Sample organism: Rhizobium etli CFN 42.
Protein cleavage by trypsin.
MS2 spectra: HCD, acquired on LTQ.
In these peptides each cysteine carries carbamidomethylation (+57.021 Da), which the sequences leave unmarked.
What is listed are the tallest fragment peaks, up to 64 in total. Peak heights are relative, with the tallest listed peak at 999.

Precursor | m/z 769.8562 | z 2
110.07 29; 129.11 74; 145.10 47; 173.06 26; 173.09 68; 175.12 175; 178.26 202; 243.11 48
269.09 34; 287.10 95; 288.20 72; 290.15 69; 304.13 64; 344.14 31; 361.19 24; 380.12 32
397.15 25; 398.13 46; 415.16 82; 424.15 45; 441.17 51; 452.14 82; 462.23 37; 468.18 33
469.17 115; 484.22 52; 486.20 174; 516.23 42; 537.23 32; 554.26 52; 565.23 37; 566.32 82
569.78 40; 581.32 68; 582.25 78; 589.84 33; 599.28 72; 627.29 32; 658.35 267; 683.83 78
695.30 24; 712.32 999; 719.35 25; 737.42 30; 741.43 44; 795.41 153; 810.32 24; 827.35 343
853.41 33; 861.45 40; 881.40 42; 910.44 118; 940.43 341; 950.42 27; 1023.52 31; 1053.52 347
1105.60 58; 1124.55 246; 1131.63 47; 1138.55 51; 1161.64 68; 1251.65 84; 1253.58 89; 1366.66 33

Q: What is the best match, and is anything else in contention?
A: DGNQALIDPMGHDR
Confidence in the match: near certain, 99%

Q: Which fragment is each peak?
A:
imm(H)	110.07
b2	173.06
y1	175.12
NQ internal	243.11
b3-H2O	269.09
b3	287.10
y2	290.15
b4-H2O	397.15
b4-NH3	398.13
b4	415.16
b5-H2O	468.18
b5-NH3	469.17
y4	484.22
b5	486.20
b6-NH3	582.25
b6	599.28
y12 2+	683.83
y6-NH3	695.30
y6	712.32
y7-NH3	810.32
y7	827.35
y8	940.43
y9	1053.52
y10	1124.55
y12	1366.66
Further peaks fit a co-eluting peptide: TALDDIDHPVTGER, charge 2, m/z 769.88; its peaks: b2 173.09, y3 361.19, y4 462.23, b5 516.23, y6 658.35, y7 795.41, b8 881.40, y8 910.44, y9 1023.52, y10 1138.55, y11 1253.58